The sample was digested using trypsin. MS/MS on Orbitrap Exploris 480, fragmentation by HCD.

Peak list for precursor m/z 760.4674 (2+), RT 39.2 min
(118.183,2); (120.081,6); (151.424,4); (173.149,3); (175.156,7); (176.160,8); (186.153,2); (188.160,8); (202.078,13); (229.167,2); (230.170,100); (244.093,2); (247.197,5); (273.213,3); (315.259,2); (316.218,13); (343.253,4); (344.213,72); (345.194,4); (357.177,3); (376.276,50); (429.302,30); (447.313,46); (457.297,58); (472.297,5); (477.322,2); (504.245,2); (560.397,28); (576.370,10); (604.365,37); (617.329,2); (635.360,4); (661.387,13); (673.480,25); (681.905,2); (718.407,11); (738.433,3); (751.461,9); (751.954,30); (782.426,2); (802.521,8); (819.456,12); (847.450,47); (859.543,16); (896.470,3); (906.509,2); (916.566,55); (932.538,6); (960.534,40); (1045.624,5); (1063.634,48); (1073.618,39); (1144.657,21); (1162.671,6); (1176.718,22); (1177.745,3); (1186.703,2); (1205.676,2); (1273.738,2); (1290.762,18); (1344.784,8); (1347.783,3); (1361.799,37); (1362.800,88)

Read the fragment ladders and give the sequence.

A neutral mass of 1518.920 Da follows from the precursor at m/z 760.4674 with charge 2+.

The y series is read from the C-terminus and starts from water plus a proton (19.018):
y1 376.276: +357.258 = K(+229.16)
y2 447.313: +71.037 = A
y3 560.397: +113.084 = L/I
y4 673.480: +113.083 = L/I
y5 802.521: +129.041 = E
y6 859.543: +57.022 = G
y7 916.566: +57.023 = G
y8 1063.634: +147.068 = F
y9 1176.718: +113.084 = L/I
The last y ion falls 343.21 short of MH+, which corresponds to N with the terminal +229.16

Start at 1.007 (a proton) and follow the b series from the N-terminus:
b1 344.213: +343.206 = N with the terminal +229.16
b2 457.297: +113.084 = L/I
b3 604.365: +147.068 = F
b4 661.387: +57.022 = G
b5 718.407: +57.020 = G
b6 847.450: +129.043 = E
b7 960.534: +113.084 = L/I
b8 1073.618: +113.084 = L/I
b9 1144.657: +71.039 = A
Final b -> MH+ less water: 357.26 = K(+229.16)

Matched peptide: [+229.1629]-NLFGGELLAK[+229.1629]. Calculated mass: 1518.918 Da. The ladders do not distinguish L from I.

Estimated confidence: 0.99
Peaks accounted for:
- 120.081: imm F
- 230.170: cleaved tag
- 244.093: int. GGE
- 316.218: a1
- 344.213: b1
- 357.177: int. GGEL
- 376.276: y1
- 429.302: a2
- 447.313: y2
- 457.297: b2
- 560.397: y3
- 576.370: a3
- 604.365: b3
- 661.387: b4
- 673.480: y4
- 718.407: b5
- 751.461: precursor-H2O^2
- 751.954: precursor-NH3^2
- 802.521: y5
- 819.456: a6
- 847.450: b6
- 859.543: y6
- 916.566: y7
- 932.538: a7
- 960.534: b7
- 1045.624: y8-H2O
- 1063.634: y8
- 1073.618: b8
- 1144.657: b9
- 1176.718: y9